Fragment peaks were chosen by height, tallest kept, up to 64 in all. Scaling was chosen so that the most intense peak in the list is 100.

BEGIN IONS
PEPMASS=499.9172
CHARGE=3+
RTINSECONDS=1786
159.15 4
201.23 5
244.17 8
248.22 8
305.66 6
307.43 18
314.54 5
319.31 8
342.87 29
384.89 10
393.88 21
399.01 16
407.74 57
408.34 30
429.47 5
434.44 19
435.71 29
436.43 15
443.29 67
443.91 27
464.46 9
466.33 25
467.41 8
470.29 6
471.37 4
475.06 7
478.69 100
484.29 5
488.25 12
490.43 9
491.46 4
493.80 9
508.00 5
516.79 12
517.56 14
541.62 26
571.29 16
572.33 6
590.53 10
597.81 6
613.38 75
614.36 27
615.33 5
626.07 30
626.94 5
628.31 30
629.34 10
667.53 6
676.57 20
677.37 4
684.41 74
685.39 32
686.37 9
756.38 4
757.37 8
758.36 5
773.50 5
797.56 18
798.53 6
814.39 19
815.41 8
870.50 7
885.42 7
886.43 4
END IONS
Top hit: KDPETGWAFFATK
P(correct): 99%
Mods: none
Bond coverage: 9 of 12
Observed mass: 1496.730 Da
Order not fixed by the main ion series: K1-D2, P3-E4, T12-K13
Marked peaks: {"imm W": 159.15, "b2": 244.17, "y2": 248.22, "b6-H2O++": 305.66, "y5++": 307.43, "y3": 319.31, "y6++": 342.87, "b7++": 407.74, "b8-H2O++": 434.44, "y7++": 435.71, "b8++": 443.29, "y8++": 464.46, "y4": 466.33, "y4 M+1": 467.41, "b4": 470.29, "b9++": 516.79, "b5": 571.29, "b5 M+1": 572.33, "b10++": 590.53, "y5": 613.38, "y5 M+1": 614.36, "b11++": 626.07, "b6": 628.31, "b6 M+1": 629.34, "b12++ or y12-H2O++": 676.57, "y6": 684.41, "b7": 814.39, "b7 M+1": 815.41, "y7": 870.50, "b8": 885.42, "b8 M+1": 886.43}

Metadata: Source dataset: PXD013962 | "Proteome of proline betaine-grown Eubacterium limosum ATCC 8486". Sample source (organism): Eubacterium limosum. Recorded for this sample: strain: ATCC 8486; material: cells; medium: defined medium with 50 mM proline betaine; treatment: growth substrate proline betaine. For digestion, trypsin was used. The instrument was Orbitrap Fusion. Low-resolution MS/MS; allow 0.5 m/z on fragment masses.